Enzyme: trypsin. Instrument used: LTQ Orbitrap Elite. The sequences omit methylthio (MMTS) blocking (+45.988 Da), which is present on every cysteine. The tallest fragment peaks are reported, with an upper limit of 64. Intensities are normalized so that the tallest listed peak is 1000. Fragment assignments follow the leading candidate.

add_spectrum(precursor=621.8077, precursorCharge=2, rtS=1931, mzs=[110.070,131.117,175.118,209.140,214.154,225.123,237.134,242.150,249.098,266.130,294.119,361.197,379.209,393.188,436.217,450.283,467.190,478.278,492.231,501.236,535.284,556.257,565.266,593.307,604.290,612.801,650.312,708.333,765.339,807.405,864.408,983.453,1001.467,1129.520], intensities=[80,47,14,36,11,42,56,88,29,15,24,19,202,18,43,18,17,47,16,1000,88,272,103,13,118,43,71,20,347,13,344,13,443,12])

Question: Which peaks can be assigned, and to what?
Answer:
110.070 immonium H
175.118 y1
209.140 int(HV-CO)
214.154 a2
225.123 b2-NH3
237.134 int(HV)
242.150 b2
361.197 b3-H2O
379.209 b3
436.217 y4
450.283 a4
467.190 int(HVDD)
478.278 b4
492.231 y9-H2O^2+
501.236 y9^2+
535.284 y5
556.257 y10-H2O^2+
565.266 y10^2+
593.307 b5
612.801 parent-H2O^2+
650.312 y6
708.333 b6
765.339 y7
807.405 b7
864.408 y8
983.453 y9-H2O
1001.467 y9
1129.520 y10

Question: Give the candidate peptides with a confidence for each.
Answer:
- IQHVDDVSSSR	99%

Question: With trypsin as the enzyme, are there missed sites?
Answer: The peptide contains none.

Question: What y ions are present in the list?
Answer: y1, y4, y5, y6, y7, y8, y9 and y10.

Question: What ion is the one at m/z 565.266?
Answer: At m/z 565.266: y10^2+, corresponding to the last 10 residues (QHVDDVSSSR), charge 2+.